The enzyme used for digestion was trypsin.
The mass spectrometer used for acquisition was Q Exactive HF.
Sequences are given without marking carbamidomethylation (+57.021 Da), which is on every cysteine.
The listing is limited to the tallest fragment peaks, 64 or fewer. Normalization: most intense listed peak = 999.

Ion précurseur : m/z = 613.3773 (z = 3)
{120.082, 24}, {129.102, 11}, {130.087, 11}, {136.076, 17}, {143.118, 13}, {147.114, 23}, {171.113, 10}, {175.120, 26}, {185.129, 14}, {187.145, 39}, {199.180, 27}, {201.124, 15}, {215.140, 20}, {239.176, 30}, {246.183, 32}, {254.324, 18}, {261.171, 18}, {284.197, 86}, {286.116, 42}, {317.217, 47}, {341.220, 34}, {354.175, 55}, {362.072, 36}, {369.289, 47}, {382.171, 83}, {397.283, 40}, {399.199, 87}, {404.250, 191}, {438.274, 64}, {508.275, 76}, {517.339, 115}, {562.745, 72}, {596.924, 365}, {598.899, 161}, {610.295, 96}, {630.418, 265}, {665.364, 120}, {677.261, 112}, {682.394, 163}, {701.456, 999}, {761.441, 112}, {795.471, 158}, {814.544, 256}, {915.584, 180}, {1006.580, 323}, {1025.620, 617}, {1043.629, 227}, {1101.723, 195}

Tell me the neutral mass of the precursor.
First m/z − 1.00728, then × 3: 1837.110 Da.

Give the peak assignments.
129.102 -> y1-H2O; 130.087 -> y1-NH3; 143.118 -> a2; 147.114 -> y1; 171.113 -> b2; 185.129 -> internal-LA; 187.145 -> internal-TL-CO; 201.124 -> internal-LS; 215.140 -> internal-TL; 246.183 -> y2; 284.197 -> b3; 286.116 -> internal-GGGN; 317.217 -> y3; 341.220 -> internal-GLIG; 369.289 -> a4; 397.283 -> b4; 404.250 -> y4; 517.339 -> y5; 630.418 -> y6; 665.364 -> b8-NH3; 682.394 -> b8; 701.456 -> y7; 795.471 -> b9; 814.544 -> y8; 915.584 -> y9; 1006.580 -> b12-H2O; 1025.620 -> y11-H2O; 1043.629 -> y11

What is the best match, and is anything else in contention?
IGLIGGGNIGATLALLSAVK, secure

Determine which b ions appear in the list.
b2, b3, b4, b8 and b9.

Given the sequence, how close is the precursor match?
The calculated m/z equals 613.3752; accordingly, the error equals +3.5 ppm.